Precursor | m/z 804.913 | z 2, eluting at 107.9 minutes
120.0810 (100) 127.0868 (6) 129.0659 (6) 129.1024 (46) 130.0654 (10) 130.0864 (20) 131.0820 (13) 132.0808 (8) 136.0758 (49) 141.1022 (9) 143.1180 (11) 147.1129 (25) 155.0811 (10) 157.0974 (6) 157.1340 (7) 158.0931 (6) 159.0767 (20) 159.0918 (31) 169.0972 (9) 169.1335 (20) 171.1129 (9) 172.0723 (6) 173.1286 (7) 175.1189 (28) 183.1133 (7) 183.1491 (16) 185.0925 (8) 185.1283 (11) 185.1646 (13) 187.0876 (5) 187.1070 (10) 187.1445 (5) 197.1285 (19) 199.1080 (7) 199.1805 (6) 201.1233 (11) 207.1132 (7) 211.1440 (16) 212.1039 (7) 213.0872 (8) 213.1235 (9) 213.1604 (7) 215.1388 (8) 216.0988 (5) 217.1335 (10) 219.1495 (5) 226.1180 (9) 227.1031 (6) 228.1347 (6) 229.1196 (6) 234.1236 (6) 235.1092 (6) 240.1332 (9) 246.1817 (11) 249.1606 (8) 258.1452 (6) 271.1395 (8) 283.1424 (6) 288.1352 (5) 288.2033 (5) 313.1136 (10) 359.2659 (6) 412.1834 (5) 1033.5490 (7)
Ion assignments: y1 = 147.1129; y2 = 246.1817; y3 = 359.2659; y9 = 1033.5490; b2 = 159.0767; b3 = 258.1452; y1-H2O = 129.1024; y1-NH3 = 130.0864; b3-H2O = 240.1332; b5-NH3 = 412.1834; a2 = 131.0820; internal AVG = 228.1347; internal VGN = 271.1395; imm(F) = 120.0810; imm(W) = 159.0918
Proposed sequence: SAVGNFGSGWTWLVK - 85%; alternatively anything else - 15%
Formula: C76H109N19O20; Theoretical neutral mass: 1607.8096 Da; Intensity explained: 40%; Bond coverage: 6 of 14; Cleavage: one end was not made by the enzyme

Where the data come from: Long-term metaproteomics, resolved with metagenomes, was combined with ex situ kinetic tests to study the ecophysiology of a nitrous oxide (N2O)-emitting wastewater treatment plant community across seasons. The aim was to find the environmental and operational triggers of nitrification imbalance that lead to N2O emissions. Runs are activated sludge biomass samples collected over time. Experimental condition: organism: wastewater treatment plant microbial community; extract: total protein, tryptic peptides. Proteins were subjected to digestion with trypsin. Which instrument and fragmentation? Q Exactive Plus and HCD.